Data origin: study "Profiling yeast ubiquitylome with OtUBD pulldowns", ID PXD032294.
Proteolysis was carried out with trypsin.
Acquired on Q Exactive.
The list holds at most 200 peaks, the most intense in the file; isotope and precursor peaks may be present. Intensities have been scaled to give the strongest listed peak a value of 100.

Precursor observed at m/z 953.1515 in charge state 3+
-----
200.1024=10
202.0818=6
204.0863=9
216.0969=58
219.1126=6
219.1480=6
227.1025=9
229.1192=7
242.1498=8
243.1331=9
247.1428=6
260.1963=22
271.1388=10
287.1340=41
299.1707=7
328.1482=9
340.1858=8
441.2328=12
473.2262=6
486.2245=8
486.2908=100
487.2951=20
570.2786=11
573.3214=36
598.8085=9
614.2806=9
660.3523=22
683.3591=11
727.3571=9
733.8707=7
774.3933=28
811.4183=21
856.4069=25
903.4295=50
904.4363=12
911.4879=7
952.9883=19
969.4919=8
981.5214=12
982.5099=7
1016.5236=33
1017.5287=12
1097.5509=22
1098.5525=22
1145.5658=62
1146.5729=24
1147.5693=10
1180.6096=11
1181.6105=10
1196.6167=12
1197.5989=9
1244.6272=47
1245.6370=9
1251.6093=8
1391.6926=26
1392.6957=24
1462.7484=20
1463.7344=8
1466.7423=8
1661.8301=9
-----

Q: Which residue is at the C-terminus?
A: K, lysine.

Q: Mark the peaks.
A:
int QA 200.1024
int NS 202.0818
b2 216.0969
int AF 219.1126
int FV-CO 219.1480
int PE 227.1025
int VE 229.1192
int LQ 242.1498
int EL 243.1331
int FV 247.1428
y2 260.1963
int AQA 271.1388
b3 287.1340
int QVA 299.1707
int PTE 328.1482
int PEL 340.1858
int PTEL 441.2328
int TELE 473.2262
y4 486.2908
y4 13C 487.2951
int PTELE 570.2786
y5 573.3214
b6 614.2806
y6 660.3523
int PTELEL 683.3591
b7 727.3571
y7 774.3933
b8 856.4069
y8 903.4295
y8 13C 904.4363
b9 969.4919
y9 1016.5236
y9 13C 1017.5287
b10 1097.5509
b10 13C 1098.5525
y10 1145.5658
y10 13C 1146.5729
y10 13C2 1147.5693
b11 1196.6167
y11 1244.6272
y11 13C 1245.6370
y12 1391.6926
y12 13C 1392.6957
y13 1462.7484
b14 1466.7423
y15 1661.8301

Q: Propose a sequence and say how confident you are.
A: SQAPTELELQVAQAFVELENSSPELK
Reliability: very high
Other possibilities: none